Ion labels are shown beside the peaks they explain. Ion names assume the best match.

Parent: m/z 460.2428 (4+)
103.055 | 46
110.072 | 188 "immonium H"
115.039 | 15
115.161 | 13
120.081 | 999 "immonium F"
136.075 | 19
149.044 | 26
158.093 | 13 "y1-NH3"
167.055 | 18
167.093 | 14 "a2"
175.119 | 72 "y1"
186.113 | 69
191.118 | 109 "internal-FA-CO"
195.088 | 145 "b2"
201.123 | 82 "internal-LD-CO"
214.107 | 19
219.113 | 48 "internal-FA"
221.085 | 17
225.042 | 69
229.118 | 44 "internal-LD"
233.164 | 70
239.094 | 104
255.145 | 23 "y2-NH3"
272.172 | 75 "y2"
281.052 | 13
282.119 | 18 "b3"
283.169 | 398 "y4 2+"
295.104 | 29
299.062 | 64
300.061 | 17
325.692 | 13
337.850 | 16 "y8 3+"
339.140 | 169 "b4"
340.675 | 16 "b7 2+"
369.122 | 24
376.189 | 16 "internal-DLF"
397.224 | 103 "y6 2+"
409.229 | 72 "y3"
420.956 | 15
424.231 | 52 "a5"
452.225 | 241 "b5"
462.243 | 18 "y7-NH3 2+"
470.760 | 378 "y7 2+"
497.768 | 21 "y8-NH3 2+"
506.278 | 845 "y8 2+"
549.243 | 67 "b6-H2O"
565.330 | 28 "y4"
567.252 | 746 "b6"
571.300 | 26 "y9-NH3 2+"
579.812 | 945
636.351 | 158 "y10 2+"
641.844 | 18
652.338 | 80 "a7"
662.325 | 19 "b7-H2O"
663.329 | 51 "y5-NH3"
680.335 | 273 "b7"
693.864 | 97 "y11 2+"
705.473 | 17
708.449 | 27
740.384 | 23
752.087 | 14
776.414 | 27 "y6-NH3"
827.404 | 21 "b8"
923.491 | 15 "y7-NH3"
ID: HGSGLDLFAFIDRHPR - 99%
Theoretical neutral mass: 1836.9383 Da; Precursor mass error: +2.0 ppm; From protein: PAS domain-containing serine/threonine-protein kinase (PASK, Q96RG2); Residues: 1084-1099; Precursor neutral mass: 1836.942 Da; Residues the ladder does not order: H1-G2, I11-D12

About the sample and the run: The biological material was derived from Homo sapiens. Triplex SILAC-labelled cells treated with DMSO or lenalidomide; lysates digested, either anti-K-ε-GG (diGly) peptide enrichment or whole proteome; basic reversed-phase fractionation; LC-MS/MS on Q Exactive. Conditions of this sample: extract: whole proteome; method: triplex SILAC (light/medium/heavy), basic reversed-phase fractionation, Q Exactive; silac mix: light DMSO, medium lenalidomide 1 uM, heavy lenalidomide 10 uM; fraction: 02. Proteins were proteolysed with trypsin. Note that fragmentation was by HCD.